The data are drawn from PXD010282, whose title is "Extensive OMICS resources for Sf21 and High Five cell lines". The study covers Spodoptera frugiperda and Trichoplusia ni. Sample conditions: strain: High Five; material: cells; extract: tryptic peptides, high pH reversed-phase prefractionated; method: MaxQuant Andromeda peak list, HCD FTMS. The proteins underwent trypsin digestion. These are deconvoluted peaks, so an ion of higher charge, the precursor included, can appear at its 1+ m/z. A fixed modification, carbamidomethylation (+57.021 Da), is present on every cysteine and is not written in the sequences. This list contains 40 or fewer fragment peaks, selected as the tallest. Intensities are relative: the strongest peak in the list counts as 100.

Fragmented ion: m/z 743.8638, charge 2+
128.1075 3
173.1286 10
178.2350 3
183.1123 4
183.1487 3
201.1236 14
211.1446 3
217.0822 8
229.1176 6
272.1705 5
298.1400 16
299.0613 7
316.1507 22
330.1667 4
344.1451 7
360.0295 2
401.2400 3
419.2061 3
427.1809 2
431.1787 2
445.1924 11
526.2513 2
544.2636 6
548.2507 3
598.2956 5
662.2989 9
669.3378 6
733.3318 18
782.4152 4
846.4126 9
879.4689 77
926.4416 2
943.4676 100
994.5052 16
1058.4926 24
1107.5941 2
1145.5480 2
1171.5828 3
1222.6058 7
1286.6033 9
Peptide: VTDLDPLANEM(+15.99)PR
Probability: 0.99
Other contenders: none close
Calculated mass: 1485.7133 Da
Precursor mass error: -0.2 ppm
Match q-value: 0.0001
Peak assignments:
128.1075 3 unknown
173.1286 10 a2
178.2350 3 unknown
183.1123 4 b2-H2O
183.1487 3 int(PL-CO)
201.1236 14 b2
211.1446 3 int(PL)
217.0822 8 int(TD)
229.1176 6 int(DL)
272.1705 5 y2
298.1400 16 b3-H2O
299.0613 7 unknown
316.1507 22 b3
330.1667 4 int(TDL)
344.1451 7 int(DLD)
360.0295 2 unknown
401.2400 3 unknown
419.2061 3 y3
427.1809 2 unknown
431.1787 2 unknown
445.1924 11 int(TDLD)
526.2513 2 b5-H2O
544.2636 6 b5
548.2507 3 y4
598.2956 5 y5-CH4SO
662.2989 9 y5
669.3378 6 unknown
733.3318 18 y6
782.4152 4 y7-CH4SO
846.4126 9 y7
879.4689 77 y8-CH4SO
926.4416 2 y8-NH3
943.4676 100 y8
994.5052 16 unknown
1058.4926 24 y9
1107.5941 2 unknown
1145.5480 2 unknown
1171.5828 3 y10
1222.6058 7 y11-CH4SO
1286.6033 9 y11